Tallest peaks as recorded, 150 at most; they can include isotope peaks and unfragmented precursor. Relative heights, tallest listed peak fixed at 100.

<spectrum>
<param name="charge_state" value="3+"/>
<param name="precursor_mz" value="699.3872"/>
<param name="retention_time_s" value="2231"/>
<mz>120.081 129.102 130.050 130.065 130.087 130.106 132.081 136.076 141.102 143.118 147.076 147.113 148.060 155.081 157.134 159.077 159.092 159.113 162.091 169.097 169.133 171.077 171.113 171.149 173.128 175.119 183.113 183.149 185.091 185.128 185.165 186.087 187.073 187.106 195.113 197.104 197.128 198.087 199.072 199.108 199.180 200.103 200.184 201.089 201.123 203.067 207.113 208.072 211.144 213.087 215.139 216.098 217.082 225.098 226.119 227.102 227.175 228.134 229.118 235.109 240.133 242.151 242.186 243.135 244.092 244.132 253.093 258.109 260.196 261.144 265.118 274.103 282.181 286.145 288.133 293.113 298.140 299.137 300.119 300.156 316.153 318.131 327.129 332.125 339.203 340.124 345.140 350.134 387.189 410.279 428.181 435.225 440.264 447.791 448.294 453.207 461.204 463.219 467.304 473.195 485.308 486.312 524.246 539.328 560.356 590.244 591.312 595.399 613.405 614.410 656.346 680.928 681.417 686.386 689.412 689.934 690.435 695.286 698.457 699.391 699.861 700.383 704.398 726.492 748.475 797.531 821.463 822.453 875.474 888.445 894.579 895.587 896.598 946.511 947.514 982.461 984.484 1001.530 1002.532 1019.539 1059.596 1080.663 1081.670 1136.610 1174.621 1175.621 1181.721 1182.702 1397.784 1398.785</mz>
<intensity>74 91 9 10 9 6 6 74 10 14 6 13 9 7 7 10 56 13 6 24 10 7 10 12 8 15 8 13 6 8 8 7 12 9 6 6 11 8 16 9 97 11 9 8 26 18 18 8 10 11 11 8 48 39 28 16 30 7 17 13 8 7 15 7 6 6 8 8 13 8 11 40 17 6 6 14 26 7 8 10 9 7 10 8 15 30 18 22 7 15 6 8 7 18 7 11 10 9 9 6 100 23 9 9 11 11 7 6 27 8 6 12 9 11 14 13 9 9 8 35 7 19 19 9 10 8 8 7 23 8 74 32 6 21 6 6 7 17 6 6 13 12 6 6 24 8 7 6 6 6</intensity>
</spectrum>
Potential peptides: {"LLSDAAQSETWPAIKPQLK": "99%"}
PTMs: none
Elemental formula: C95H154N24O29
Calculated monoisotopic mass: 2095.1314 Da
Precursor mass error: +4.0 ppm
Intensity explained: 38%
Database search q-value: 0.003
From protein: Ketol-acid reductoisomerase, mitochondrial (AA0117_g5311, A0A177DJC9)
Observed mass: 2095.140 Da
Cleavage: one end was not made by the enzyme
Peaks accounted for: 147.113 y1+, 260.196 y2+, 485.308 y4+, 613.405 y5+, 726.492 y6+, 797.531 y7+, 894.579 y8+, 447.791 y8++, 1080.663 y9+, 1181.721 y10+, 1397.784 y12+, 227.175 b2+, 129.102 y1-H2O+, 130.087 y1-NH3+, 242.186 y2-H2O+, 199.180 a2+, 258.109 int DAA, 274.103 int SDA, 282.181 int PAI, 298.140 int LSD-H2O, 300.119 int SET-H2O, 316.153 int LSD, 318.131 int SET, 327.129 int QSE-H2O, 339.203 int PQL, 345.140 int QSE, 387.189 int LSDA, 410.279 int PAIK, 159.092 immonium W, 200.184 a2+ isotope, 448.294 y8++ isotope, 486.312 y4+ isotope, 614.410 y5+ isotope, 895.587 y8+ isotope, 896.598 y8+ 2nd isotope, 1081.670 y9+ isotope, 1398.785 y12+ isotope

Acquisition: The study profiles surface-exposed and secreted proteins of allergenic fungal conidia by trypsin shaving, comparing the Aspergillus fumigatus surface proteome across growth temperatures and germination stages, and extends the comparison to Alternaria alternata, Penicillium rubens and Cladosporium herbarum. The sample: organism: Alternaria alternata; material: resting conidia. Digestion was done with trypsin. MS/MS acquired on Q Exactive.